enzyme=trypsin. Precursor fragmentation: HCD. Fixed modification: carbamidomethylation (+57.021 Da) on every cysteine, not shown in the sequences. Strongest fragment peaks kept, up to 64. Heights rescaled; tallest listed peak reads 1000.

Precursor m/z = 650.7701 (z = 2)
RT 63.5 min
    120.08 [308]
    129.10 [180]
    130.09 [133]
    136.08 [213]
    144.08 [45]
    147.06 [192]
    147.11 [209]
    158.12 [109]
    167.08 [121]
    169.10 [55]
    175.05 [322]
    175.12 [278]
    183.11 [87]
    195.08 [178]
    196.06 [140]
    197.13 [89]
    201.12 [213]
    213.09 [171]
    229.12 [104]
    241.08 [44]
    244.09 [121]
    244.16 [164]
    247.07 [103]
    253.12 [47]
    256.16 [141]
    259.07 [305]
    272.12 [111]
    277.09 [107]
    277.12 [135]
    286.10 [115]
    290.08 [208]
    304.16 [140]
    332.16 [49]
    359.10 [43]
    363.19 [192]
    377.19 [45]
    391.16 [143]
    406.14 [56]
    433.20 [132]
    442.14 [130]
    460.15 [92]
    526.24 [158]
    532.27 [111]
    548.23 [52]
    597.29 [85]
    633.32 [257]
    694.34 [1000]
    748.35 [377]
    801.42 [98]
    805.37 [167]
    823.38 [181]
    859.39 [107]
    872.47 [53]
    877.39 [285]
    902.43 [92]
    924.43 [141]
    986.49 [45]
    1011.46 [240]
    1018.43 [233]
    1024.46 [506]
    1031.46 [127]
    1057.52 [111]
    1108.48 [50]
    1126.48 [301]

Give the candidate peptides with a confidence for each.
#1 (carb)-MDSTEPAYSEK	99%

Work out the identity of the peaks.
147.11: y1 +K; 363.19: y3 +SE; 526.24: y4 +Y; 597.29: y5 +A; 694.34: y6 +P; 823.38: y7 +E; 924.43: y8 +T; 1011.46: y9 +S; 1126.48: y10 +D; 175.05: b1 +(carb)-M; 290.08: b2 +D; 129.10: y1-H2O; 130.09: y1-NH3; 805.37: y7-H2O; 1108.48: y10-H2O; 359.10: b3-H2O; 460.15: b4-H2O; 147.06: a1; 332.16: int. PAY; 136.08: imm Y

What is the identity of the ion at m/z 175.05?
m/z 175.05 is labelled b1, which refers to the first residue (M), charge 1+.

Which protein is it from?
Elongation factor 1-alpha 2 (EEF1A2, Q05639), residues 155 to 165.

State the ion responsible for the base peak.
Peak m/z 694.34 -> y6: the last 6 residues (PAYSEK), charge 1+.